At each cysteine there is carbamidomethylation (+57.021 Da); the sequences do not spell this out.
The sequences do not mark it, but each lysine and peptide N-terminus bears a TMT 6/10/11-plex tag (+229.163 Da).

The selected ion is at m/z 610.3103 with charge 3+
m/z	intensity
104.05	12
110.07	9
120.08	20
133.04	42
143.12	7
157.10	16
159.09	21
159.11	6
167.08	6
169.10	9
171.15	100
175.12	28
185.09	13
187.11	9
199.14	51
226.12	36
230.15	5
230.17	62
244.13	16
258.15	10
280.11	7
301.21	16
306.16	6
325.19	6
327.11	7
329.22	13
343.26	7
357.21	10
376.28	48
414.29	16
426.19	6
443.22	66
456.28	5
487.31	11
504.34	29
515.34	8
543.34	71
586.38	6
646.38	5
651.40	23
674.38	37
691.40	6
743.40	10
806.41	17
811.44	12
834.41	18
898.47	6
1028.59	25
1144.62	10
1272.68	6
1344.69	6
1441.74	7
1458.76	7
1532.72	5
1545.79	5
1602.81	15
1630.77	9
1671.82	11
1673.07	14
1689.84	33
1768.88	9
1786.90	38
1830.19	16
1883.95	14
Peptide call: ALEMCPSCFQK (0.99)
PTMs: only the fixed ones; Elemental formula: C73[13C]8H131N17[15N]2O22S3; Error: +0.2 ppm; Intensity explained: 38%; Bond coverage: 10 of 10; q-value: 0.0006; Source protein: Tetratricopeptide repeat protein 1 (TTC1, Q99614); Position in protein: 142-152; Precursor neutral mass: 1827.909 Da; Residues the ladder does not order: none
Explained peaks: b3 = 543.34 | cleaved tag = 230.17 | y1 = 376.28 | imm(C(cam)) = 133.04 | b4 = 674.38 | y2 = 504.34 | y3 = 651.40 | imm(F) = 120.08 | b5 = 834.41 | a5 = 806.41 | b2 = 414.29 | b1 = 301.21 | imm(M) = 104.05 | y4 = 811.44 | y2-NH3 = 487.31 | a3 = 515.34 | y5 = 898.47 | a4 = 646.38

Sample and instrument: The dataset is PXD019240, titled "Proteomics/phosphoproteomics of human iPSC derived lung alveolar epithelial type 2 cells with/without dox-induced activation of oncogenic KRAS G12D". Origin (species): Homo sapiens. Experimental condition: strain: iPSC line with NKX2-1 GFP and SFTPC tdTomato reporters; material: iPSC-derived alveolar epithelial type 2 cells; genotype: doxycycline-inducible KRAS G12D in AAVS1; extract: whole proteome; tmt mix: doxycycline vs vehicle. Proteins were subjected to digestion with trypsin. MS instrument: Q Exactive HF-X. Fragment m/z values are singly charged equivalents where a charge could be assigned, and as recorded otherwise.